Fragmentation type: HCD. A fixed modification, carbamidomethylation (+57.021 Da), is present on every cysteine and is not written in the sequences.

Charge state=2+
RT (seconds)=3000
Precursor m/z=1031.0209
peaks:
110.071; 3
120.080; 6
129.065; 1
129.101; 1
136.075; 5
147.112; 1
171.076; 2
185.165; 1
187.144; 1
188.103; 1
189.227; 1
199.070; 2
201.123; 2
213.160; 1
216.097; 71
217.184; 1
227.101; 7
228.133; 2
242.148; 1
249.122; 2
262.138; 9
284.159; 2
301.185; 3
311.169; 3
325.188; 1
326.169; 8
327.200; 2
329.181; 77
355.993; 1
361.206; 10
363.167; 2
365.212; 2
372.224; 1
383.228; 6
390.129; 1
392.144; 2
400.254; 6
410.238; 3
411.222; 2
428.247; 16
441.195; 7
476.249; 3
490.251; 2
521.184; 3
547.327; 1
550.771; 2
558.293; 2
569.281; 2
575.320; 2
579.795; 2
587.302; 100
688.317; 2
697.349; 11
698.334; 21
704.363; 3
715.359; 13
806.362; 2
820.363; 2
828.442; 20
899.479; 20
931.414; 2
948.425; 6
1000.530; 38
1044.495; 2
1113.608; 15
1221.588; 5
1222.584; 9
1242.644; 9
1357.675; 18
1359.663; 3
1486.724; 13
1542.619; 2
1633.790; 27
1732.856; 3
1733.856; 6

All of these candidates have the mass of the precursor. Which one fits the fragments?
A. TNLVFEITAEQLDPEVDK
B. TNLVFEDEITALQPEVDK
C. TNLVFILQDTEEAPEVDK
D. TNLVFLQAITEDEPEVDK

B. The b and y ions that match come to 14 for A, 21 for B, 12 for C and 12 for D.

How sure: 0.99
Peak annotations: y5 = 587.302, b3 = 329.181, b2 = 216.097, y9 = 1000.530, y14 = 1633.790, y6-NH3 = 698.334, y8 = 899.479, y7 = 828.442, y12 = 1357.675, b4 = 428.247, y10 = 1113.608, y6 = 715.359, y13 = 1486.724, y6-H2O = 697.349, y3 = 361.206, y2 = 262.138, y11 = 1242.644, PEV internal = 326.169, PEVD internal = 441.195, PE internal = 227.101, b8 = 948.425, a4 = 400.254, y15 13C = 1733.856, immonium F = 120.080, b6 = 704.363, b4-H2O = 410.238, a3 = 301.185, y15 = 1732.856, FEDE internal = 521.184, b3-H2O = 311.169, b4-NH3 = 411.222, b9-NH3 = 1044.495, NLV internal = 327.200, b5 = 575.320, FED internal = 392.144, y4 = 490.251, b5-NH3 = 558.293, NL internal = 228.133, b2-NH3 = 199.070, LV-CO internal = 185.165, LV internal = 213.160, y1 = 147.112, y1-H2O = 129.101, LQ internal = 242.148, a2 = 188.103